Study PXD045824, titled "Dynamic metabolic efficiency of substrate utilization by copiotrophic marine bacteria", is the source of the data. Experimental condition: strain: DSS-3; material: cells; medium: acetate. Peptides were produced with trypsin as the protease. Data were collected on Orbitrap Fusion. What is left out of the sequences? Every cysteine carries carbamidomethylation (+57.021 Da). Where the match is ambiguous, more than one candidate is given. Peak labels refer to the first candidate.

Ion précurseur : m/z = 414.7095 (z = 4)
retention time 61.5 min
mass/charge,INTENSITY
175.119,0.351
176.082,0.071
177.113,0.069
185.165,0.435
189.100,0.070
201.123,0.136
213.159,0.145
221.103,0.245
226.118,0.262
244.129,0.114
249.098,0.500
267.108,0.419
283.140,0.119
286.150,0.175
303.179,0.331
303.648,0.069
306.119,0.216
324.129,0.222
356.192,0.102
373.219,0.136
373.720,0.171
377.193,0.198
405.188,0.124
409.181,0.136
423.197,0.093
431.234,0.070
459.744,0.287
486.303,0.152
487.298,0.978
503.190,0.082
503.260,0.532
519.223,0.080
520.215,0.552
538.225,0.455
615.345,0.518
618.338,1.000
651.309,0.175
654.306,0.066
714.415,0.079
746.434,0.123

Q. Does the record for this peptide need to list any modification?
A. No, nothing to report.

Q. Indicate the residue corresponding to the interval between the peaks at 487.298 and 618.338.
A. Measured gap 131.040 versus residue mass 131.040: a match to methionine (M).

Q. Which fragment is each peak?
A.
175.119 y1
201.123 internal-LS
244.129 internal-DK
249.098 b2-H2O
267.108 b2
286.150 y2-NH3
303.179 y2
306.119 b3-H2O
324.129 b3
373.720 y6²⁺
405.188 b4-H2O
409.181 internal-HGVD
423.197 b4
431.234 y7²⁺
459.744 y8²⁺
487.298 y4
503.260 y9²⁺
520.215 b5-H2O
538.225 b5
618.338 y5
651.309 b6
746.434 y6

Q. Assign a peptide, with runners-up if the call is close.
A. EHGVDLSGDKMALQR
P(correct): 99%

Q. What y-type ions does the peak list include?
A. y1, y2, y4, y5, y6, y7, y8 and y9.

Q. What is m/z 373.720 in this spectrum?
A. The peak at m/z 373.720 belongs to y6²⁺, i.e. the last 6 residues (KMALQR), charge 2+.